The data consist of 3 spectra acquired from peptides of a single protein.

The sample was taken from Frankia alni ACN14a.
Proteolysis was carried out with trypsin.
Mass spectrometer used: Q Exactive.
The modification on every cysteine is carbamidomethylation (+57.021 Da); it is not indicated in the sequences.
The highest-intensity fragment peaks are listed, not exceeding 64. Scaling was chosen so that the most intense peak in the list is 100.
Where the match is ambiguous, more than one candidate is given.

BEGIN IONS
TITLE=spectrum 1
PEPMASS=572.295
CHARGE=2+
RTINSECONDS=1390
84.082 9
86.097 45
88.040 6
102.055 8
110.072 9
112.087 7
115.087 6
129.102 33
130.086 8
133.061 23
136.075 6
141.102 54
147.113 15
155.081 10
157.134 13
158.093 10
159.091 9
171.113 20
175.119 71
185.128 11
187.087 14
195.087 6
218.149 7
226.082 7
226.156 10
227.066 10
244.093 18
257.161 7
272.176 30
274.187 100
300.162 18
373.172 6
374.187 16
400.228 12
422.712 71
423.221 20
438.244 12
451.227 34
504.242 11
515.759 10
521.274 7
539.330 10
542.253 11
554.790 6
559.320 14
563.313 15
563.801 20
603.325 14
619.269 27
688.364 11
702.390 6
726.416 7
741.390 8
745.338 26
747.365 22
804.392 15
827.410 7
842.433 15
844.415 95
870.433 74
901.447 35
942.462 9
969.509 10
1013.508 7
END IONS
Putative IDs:
1) LWPKDEAER 99%
Peak annotations: 84.082 imm K-NH3, 86.097 imm L/I, 88.040 imm D, 102.055 imm E, 112.087 imm R-NH3, 158.093 y1-NH3, 159.091 imm W, 175.119 y1, 272.176 a2, 373.172 int(KDE), 374.187 y6^2, 422.712 y7^2, 504.242 y4, 619.269 y5, 747.365 y6, 844.415 y7

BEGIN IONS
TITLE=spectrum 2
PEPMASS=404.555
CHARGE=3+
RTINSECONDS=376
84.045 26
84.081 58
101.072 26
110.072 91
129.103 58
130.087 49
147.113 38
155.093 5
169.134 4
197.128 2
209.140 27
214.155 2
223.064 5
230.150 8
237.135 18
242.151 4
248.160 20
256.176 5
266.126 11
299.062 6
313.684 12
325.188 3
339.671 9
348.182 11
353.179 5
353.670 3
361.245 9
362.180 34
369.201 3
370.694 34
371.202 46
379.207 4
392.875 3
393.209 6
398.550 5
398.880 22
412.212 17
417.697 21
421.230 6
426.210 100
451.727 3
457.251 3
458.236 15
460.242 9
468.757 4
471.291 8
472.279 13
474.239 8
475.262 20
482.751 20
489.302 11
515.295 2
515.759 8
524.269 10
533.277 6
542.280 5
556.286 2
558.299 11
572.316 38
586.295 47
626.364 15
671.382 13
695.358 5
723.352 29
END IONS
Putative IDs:
1) RVDSQHQLTK 99%
Peak annotations: 84.045 imm Q-NH3, 84.081 imm K-NH3, 101.072 imm Q, 110.072 imm H, 129.103 y1-H2O, 130.087 y1-NH3, 147.113 y1, 214.155 int(QL-CO), 230.150 y2-H2O, 242.151 int(QL), 248.160 y2, 256.176 b2, 266.126 int(QH), 313.684 y5^2, 353.179 b6-H2O^2, 353.670 b6-NH3^2, 361.245 y3, 362.180 b6^2, 369.201 y6-NH3^2, 371.202 b3, 379.207 int(HQL), 398.550 precursor-H2O^3, 398.880 precursor-NH3^3, 417.697 b7-NH3^2, 421.230 y7^2, 426.210 b7^2, 458.236 b4, 471.291 y4-H2O, 472.279 y4-NH3, 474.239 b8-NH3^2, 482.751 b8^2, 489.302 y4, 524.269 b9-H2O^2, 533.277 b9^2, 558.299 a5, 586.295 b5, 626.364 y5, 695.358 a6, 723.352 b6

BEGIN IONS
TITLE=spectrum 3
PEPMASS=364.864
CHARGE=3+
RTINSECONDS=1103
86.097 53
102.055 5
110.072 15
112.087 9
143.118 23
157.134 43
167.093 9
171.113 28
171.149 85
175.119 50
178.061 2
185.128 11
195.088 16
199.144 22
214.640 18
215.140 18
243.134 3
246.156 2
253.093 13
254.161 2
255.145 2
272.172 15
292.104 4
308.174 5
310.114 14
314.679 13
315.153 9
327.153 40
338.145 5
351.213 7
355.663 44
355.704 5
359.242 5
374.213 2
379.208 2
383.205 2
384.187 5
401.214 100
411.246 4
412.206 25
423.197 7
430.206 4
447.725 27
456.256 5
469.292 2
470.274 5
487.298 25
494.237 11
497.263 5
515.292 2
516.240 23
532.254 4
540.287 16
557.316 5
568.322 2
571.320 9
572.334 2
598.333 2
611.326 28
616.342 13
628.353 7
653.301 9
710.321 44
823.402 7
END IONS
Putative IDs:
1) VVALGHDPER 98%
Peak annotations: 86.097 imm L/I, 102.055 imm E, 110.072 imm H, 112.087 imm R-NH3, 143.118 int(VA-CO), 157.134 int(AL-CO), 167.093 int(GH-CO), 171.113 int(VA), 171.149 a2, 175.119 y1, 185.128 int(AL), 195.088 int(GH), 199.144 b2, 253.093 int(HD), 308.174 int(LGH), 310.114 int(GHD), 327.153 y5^2, 355.663 y6^2, 379.208 int(ALGH), 383.205 y3-H2O, 384.187 y3-NH3, 401.214 y3, 412.206 y7^2, 423.197 int(LGHD), 447.725 y8^2, 497.263 y9^2, 516.240 y4, 653.301 y5, 710.321 y6, 823.402 y7

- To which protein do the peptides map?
  Fructose-1,6-bisphosphatase (glpX, Q0RCQ6).

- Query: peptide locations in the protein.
  LWPKDEAER (244-252), VVALGHDPER (255-264), RVDSQHQLTK (316-325).

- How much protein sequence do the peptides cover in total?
  Sequence coverage: 29/334 residues, 9%.